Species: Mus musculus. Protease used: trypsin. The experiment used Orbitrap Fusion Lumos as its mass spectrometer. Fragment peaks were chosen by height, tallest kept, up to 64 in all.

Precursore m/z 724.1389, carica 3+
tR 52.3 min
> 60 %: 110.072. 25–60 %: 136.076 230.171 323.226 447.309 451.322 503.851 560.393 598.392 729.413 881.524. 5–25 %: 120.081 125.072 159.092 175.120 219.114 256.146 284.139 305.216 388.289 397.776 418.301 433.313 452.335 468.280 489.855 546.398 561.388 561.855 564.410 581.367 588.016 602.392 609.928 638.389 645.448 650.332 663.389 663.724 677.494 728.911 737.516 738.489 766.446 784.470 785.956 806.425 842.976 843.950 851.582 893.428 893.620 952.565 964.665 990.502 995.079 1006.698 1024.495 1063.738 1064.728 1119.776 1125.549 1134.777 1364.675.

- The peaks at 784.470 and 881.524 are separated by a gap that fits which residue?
  It works out to 97.054, which fits proline (P) (residue mass 97.053).

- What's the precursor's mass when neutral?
  2169.395 Da. Working: subtract the proton mass 1.00728 from the m/z, then multiply by 3.

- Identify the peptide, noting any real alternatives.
  [+304.2071]-K[+304.2071]GVLLVAPWFK[+304.2071]
P(correct): 0.99

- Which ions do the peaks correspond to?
  120.081 immonium F | 159.092 immonium W | 305.216 tag ion | 397.776 b2++ | 433.313 y1-H2O | 447.309 b3++ | 451.322 y1 | 503.851 b4++ | 560.393 b5++ | 581.367 y2-NH3 | 598.392 y2 | 609.928 b6++ | 645.448 b7++ | 737.516 b1 | 784.470 y3 | 881.524 y4 | 893.620 b3 | 952.565 y5 | 1006.698 b4 | 1119.776 b5

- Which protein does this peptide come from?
  Solute carrier family 23 member 2 (Slc23a2, Q9EPR4), residues 351 to 361.

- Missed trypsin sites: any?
  Missed sites: 1, after K1.

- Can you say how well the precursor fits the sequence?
  Error +4.1 ppm vs. calculated m/z 724.1359.